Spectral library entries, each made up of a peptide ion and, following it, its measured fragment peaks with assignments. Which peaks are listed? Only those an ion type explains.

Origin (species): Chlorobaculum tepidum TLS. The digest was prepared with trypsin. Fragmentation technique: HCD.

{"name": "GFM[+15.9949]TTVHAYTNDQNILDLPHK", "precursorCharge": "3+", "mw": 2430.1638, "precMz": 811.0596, "peaks": [[205.097,180,"b2"],[266.161,146,"y2-H2O"],[284.171,361,"y2"],[288.134,83,"b3-CH4SO"],[308.173,55,"VHA internal"],[331.125,52,"TND internal"],[338.184,53,"TVH internal"],[342.202,84,"ILD internal"],[352.132,90,"b3"],[358.137,65,"NDQ internal"],[363.214,193,"y3-H2O"],[381.225,1000,"y3"],[439.230,67,"TTVH internal"],[494.308,248,"y4"],[591.327,82,"y5-H2O"],[609.335,196,"y5"],[722.419,382,"y6"],[790.349,95,"b7"],[835.500,80,"y7"],[861.395,76,"b8"],[949.547,121,"y8"],[1024.455,141,"b9"],[1060.581,52,"y9-NH3"],[1354.571,69,"b12"]]}
Assignment confidence: 99%